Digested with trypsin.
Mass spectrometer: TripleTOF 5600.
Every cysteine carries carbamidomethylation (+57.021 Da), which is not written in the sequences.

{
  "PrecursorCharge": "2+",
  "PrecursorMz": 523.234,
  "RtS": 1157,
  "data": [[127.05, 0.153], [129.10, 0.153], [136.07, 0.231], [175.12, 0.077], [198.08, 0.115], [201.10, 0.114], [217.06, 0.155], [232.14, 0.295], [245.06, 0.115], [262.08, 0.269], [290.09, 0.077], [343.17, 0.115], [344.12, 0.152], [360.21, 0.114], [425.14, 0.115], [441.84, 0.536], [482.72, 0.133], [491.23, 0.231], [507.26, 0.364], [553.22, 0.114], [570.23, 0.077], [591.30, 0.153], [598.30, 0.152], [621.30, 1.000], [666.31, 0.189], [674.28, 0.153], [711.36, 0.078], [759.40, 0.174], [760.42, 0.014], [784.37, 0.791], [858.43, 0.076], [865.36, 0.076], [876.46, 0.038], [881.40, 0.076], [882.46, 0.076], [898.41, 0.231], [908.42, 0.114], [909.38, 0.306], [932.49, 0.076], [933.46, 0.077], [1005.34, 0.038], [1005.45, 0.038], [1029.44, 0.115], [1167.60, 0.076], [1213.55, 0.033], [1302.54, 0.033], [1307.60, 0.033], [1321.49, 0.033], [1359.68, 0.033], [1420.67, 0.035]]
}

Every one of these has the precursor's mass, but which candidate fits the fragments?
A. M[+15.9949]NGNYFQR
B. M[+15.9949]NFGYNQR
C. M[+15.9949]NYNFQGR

Choose C, M[+15.9949]NYNFQGR.

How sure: fairly high, 90%
Fragment matches:
mz,ion
175.12,y1+
232.14,y2+
360.21,y3+
507.26,y4+
621.30,y5+
784.37,y6+
898.41,y7+
262.08,b2+
425.14,b3+
343.17,y3-NH3+
881.40,y7-NH3+
198.08,b2-CH4SO+
245.06,b2-NH3+
136.07,imm. Y